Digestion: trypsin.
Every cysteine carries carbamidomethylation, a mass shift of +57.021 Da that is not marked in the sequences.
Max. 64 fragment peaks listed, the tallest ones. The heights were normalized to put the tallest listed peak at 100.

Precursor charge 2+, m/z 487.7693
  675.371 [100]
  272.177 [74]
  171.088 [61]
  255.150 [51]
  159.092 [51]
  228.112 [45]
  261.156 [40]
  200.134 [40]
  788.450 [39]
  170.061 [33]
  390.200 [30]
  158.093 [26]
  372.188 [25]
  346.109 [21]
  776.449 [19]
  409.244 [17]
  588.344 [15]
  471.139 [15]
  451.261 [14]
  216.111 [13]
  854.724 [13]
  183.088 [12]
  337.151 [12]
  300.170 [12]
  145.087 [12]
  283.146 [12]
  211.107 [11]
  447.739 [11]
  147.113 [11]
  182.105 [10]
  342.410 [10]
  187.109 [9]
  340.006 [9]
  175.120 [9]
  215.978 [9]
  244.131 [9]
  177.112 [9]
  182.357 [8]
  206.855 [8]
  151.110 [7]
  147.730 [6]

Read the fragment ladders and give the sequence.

Precursor: m/z 487.7693; charge: 2+; neutral mass: 973.524 Da.

y ions in order from the C-terminus, measured from water plus a proton (19.018):
y1 147.113: +128.095 = K
y2 261.156: +114.043 = N
y3 390.200: +129.044 = E
y5 588.344: +198.144 = a mass that would fit V + V
y6 675.371: +87.027 = S
y7 788.450: +113.079 = L/I
End of the y ladder to MH+: 186.08 = W

Together the steps give WLS[198.144 Da]ENK, with each open stretch written as its mass. L stands for leucine or isoleucine, which have the same mass.

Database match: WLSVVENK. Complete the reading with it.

VV accounts for the 198.144 gap (calc. 198.137).
Its calculated mass is 973.523 Da, and the precursor gives 973.524.

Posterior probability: 99%
Peaks accounted for:
147.113	y1
159.092	Imm-W
187.109	internal SV
244.131	y2-NH3
261.156	y2
272.177	a2
300.170	b2
372.188	y3-H2O
390.200	y3
588.344	y5
675.371	y6
788.450	y7